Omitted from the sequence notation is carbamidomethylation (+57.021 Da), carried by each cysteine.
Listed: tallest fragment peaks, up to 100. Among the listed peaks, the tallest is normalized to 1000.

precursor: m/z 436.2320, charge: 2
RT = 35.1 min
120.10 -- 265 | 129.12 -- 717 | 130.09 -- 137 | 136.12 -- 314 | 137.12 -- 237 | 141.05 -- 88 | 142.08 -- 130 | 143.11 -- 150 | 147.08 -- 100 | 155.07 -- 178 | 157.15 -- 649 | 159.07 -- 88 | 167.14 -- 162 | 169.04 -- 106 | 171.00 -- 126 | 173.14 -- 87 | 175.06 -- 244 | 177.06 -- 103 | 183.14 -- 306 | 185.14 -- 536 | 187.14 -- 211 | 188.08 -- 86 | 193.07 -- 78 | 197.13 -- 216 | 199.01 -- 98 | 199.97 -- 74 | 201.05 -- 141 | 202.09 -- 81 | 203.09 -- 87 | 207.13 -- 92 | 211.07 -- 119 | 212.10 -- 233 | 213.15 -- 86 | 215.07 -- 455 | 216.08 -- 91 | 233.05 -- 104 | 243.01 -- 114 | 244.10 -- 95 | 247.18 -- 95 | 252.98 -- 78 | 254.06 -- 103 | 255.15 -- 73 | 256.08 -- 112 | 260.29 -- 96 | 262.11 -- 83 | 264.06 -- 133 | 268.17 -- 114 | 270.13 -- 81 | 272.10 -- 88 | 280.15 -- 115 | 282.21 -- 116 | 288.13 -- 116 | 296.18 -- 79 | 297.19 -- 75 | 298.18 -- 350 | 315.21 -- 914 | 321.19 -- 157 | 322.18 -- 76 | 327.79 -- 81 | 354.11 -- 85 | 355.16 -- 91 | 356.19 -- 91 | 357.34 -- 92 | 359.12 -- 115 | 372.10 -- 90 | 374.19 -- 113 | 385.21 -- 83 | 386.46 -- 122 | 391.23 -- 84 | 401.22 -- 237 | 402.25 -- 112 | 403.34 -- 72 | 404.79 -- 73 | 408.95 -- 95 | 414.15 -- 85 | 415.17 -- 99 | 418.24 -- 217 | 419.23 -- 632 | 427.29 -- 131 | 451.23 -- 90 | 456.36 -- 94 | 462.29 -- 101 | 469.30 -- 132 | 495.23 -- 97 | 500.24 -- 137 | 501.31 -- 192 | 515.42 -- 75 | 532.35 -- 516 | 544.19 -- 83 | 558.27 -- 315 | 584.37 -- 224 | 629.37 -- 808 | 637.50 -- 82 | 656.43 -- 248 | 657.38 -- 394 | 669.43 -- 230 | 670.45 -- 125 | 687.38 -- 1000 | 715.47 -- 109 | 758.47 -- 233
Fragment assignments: y2 = 298.18, y4 = 558.27, y5 = 687.38, b3-H2O = 296.18, a2 = 157.15, b2-H2O or y1-H2O = 167.14, y1 or b2 = 185.14
Candidate: AIEMELR(+10.01)
Posterior probability: 99%
Modified residues: a heavy SILAC label on R7
Molecular formula: C30[13C]6H64N6[15N]4O12S
Calculated monoisotopic mass: 870.4509 Da
Mass error: -1.6 ppm
Backbone bonds with an ion: 3 of 6
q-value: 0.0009
Protein: Dynactin subunit 1 (DCTN1, Q14203)
Organism: Homo sapiens
Precursor neutral mass: 870.449 Da
Residues whose order the peaks leave open: A1-I2, M4-E5, L6-R7

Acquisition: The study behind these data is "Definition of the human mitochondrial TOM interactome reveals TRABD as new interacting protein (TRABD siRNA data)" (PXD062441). organism=Homo sapiens. Sample conditions: strain: HEK293 Flp-In T-REx; material: whole cell lysate; medium: SILAC DMEM high glucose with 10% dialyzed FBS; time: 72 h after siRNA transfection; silac mix: TRABD siRNA versus non-targeting siRNA. The digestion used trypsin. Acquisition details: instrument Orbitrap Ascend, fragmentation HCD. The fragment scans are low resolution (about ±0.5 m/z).